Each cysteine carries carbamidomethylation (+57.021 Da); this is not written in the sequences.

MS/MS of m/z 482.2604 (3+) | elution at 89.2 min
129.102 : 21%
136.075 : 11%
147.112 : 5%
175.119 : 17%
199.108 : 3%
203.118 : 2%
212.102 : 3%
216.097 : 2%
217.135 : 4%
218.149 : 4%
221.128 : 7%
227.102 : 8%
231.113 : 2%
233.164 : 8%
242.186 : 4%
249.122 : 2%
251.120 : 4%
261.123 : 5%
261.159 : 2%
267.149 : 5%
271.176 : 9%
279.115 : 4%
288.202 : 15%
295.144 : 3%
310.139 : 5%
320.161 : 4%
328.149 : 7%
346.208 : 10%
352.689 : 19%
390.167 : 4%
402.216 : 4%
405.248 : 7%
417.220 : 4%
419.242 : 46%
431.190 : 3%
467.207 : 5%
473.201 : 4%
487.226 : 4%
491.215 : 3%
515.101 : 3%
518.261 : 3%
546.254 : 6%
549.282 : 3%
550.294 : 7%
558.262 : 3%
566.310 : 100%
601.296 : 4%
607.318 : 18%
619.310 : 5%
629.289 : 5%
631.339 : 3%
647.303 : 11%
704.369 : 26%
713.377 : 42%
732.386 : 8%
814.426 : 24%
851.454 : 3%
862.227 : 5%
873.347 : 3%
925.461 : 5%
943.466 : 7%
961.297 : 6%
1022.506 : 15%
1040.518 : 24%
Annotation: 175.119: y1 +R; 288.202: y2 +L; 419.242: y3 +M; 566.310: y4 +F; 713.377: y5 +F; 814.426: y6 +T; 943.466: y7 +E; 1040.518: y8 +P; 242.186: b2 +IK; 405.248: b3 +Y; 631.339: b5 +PE; 732.386: b6 +T; 271.176: y2-NH3; 402.216: y3-NH3; 549.282: y4-NH3; 925.461: y7-H2O; 1022.506: y8-H2O; 199.108: int(PE-CO); 221.128: int(TF-CO); 227.102: int(PE); 231.113: int(TF-H2O); 249.122: int(TF); 251.120: int(FM-CO); 261.123: int(YP); 267.149: int(FF-CO); 279.115: int(FM); 295.144: int(FF); 310.139: int(PET-H2O); 328.149: int(PET); 390.167: int(YPE); 491.215: int(YPET); 518.261: int(KYPE); 136.075: immonium Y
Proposed peptide: IKYPETFFMLR 99%
Modifications: none
Theoretical neutral mass: 1443.7584 Da
Backbone bonds with an ion: 9 of 10
Source protein: Serine/threonine-protein phosphatase (g.8105, A0A1B6GV15)
Order not fixed by the main ion series: I1-K2

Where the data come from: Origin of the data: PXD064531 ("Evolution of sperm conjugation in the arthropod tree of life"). The study traces how sperm conjugation evolved across arthropods and uses comparative proteomics of spermatostyles (sperm conjugate structures) from true bugs to test for molecular convergence with beetles. Spermatostyles pooled from several males were prepared in two replicate samples per species, each split into four gel slices. Sample details: organism: Cuerna striata; material: spermatostyles (pooled from several males); extract: SDS-PAGE gel slice, in-gel tryptic digest; fraction: gel slice 4. Proteins were digested with trypsin. Source instrument: Orbitrap Fusion Lumos.